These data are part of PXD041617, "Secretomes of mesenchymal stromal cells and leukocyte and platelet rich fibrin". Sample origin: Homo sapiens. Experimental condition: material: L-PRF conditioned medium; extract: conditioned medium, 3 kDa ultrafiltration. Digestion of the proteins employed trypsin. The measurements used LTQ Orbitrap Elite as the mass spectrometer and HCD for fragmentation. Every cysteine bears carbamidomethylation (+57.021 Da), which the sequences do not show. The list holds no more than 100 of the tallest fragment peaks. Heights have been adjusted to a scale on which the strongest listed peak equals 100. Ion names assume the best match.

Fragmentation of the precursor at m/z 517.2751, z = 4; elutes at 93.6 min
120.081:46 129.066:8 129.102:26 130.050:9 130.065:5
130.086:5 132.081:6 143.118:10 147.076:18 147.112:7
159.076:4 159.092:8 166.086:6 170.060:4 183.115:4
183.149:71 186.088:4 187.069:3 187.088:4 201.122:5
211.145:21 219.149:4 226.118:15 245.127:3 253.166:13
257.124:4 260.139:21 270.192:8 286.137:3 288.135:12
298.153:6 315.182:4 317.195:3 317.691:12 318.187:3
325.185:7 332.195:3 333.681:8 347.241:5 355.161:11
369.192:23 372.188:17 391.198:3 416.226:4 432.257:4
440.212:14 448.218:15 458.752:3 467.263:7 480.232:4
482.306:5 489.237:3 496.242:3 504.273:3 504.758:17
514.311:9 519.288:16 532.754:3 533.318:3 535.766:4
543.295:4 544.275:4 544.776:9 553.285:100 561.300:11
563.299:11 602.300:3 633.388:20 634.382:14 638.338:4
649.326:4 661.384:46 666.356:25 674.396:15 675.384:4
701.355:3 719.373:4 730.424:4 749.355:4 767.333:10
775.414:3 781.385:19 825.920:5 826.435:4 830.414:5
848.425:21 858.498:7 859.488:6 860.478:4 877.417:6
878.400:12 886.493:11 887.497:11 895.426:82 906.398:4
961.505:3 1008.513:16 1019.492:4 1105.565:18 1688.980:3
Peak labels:
| m/z | ion |
|---|---|
| 147.112 | y1 +K |
| 432.257 | y3 +RE |
| 519.288 | y4 +S |
| 666.356 | y5 +F |
| 333.681 | y5^2+ |
| 781.385 | y6 +D |
| 391.198 | y6^2+ |
| 895.426 | y7 +N |
| 448.218 | y7^2+ |
| 1008.513 | y8 +I |
| 504.758 | y8^2+ |
| 1105.565 | y9 +P |
| 553.285 | y9^2+ |
| 369.192 | y9^3+ |
| 638.338 | y11^2+ +GL |
| 825.920 | y14^2+ +FVE |
| 288.135 | b2 +TW |
| 416.226 | b3 +K |
| 563.299 | b4 +F |
| 848.425 | b7 +VEG |
| 961.505 | b8 +L |
| 129.102 | y1-H2O |
| 130.086 | y1-NH3 |
| 649.326 | y5-NH3 |
| 877.417 | y7-H2O |
| 878.400 | y7-NH3 |
| 496.242 | y8-NH3^2+ |
| 544.275 | y9-H2O^2+ |
| 544.776 | y9-NH3^2+ |
| 830.414 | b7-H2O |
| 260.139 | a2 |
| 159.076 | internal EG-CO |
| 183.149 | internal LP-CO |
| 187.069 | internal EG |
| 211.145 | internal LP |
| 286.137 | internal VEG |
| 315.182 | internal WK |
| 325.185 | internal PIN |
| 440.212 | internal PIND |
| 120.081 | Imm-F |
| 159.092 | Imm-W |
Matches: {"TWKFVEGLPINDFSREK": 0.99}
PTMs: none
Elemental formula: C96H144N24O27
Monoisotopic mass: 2065.0633 Da
Error: +3.9 ppm
Explained intensity: 61%
Cleavages seen: 13 of 16
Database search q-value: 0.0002
Protein's organism: Homo sapiens
Precursor neutral mass: 2065.071 Da
Order not shown by the fragments: T1-W2, V5-E6, R15-E16